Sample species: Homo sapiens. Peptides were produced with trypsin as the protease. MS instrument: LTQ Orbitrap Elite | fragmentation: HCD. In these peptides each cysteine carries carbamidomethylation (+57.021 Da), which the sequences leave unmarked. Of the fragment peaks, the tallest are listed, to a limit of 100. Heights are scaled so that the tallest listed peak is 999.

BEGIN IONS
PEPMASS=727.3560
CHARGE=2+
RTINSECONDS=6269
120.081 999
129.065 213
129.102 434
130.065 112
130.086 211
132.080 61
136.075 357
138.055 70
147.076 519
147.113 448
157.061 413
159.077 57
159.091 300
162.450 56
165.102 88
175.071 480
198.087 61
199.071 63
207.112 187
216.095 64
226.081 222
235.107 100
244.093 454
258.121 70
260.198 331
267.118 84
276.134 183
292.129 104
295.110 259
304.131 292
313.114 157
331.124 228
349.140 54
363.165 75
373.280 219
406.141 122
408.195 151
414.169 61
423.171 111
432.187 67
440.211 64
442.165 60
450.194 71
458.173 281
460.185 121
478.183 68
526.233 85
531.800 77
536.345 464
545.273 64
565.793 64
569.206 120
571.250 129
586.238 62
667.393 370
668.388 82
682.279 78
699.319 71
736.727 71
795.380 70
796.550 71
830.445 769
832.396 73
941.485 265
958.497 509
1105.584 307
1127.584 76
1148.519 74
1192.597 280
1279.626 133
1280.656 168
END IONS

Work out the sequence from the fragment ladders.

Since the precursor at m/z 727.3560 has charge 2+, its neutral mass is 1452.697 Da.

Reading the y ions from the C-terminus, with water plus a proton (19.018) as the start:
y1 147.113: +128.095 = K
y2 260.198: +113.085 = L/I
y3 373.280: +113.082 = L/I
y4 536.345: +163.065 = Y
y5 667.393: +131.048 = M
y6 830.445: +163.052 = Y
y7 958.497: +128.052 = Q
y8 1105.584: +147.087 = F
y9 1192.597: +87.013 = S
y10 1279.626: +87.029 = S
MH+ - last y ion: 174.08 = a mass that would fit S + S

b series, read from the N-terminus, beginning at a proton (1.007):
b2 175.071: +174.064 = a mass that would fit S + S
b4 349.140: +174.069 = a mass that would fit S + S

Reading, N- to C-terminus: [gap 174.064]SSFQYMYLLK (unresolved stretches are given as masses). Mass does not tell L from I, so L stands for either.

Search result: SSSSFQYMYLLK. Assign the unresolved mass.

- SS: calculated 174.064, observed 174.064
Calculated mass 1452.696 Da; observed 1452.697 Da.

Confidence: 99%
Fragment matches: 120.081 -> immonium F; 830.445 -> y6; 147.076 -> a2; 958.497 -> y7; 175.071 -> b2; 536.345 -> y4; 244.093 -> b3-H2O; 147.113 -> y1; 129.102 -> y1-H2O; 157.061 -> b2-H2O; 667.393 -> y5; 136.075 -> immonium Y; 260.198 -> y2; 1105.584 -> y8; 458.173 -> int(YMY); 1192.597 -> y9; 941.485 -> y7-NH3; 295.110 -> int(YM); 331.124 -> b4-H2O; 373.280 -> y3; 130.086 -> y1-NH3; 207.112 -> int(SF-CO); 276.134 -> int(FQ); 408.195 -> int(MYL); 1279.626 -> y10; 423.171 -> int(QYM); 292.129 -> int(QY); 235.107 -> int(SF); 526.233 -> int(SFQY); 267.118 -> int(YM-CO); 363.165 -> int(SFQ); 450.194 -> int(SSFQ); 349.140 -> b4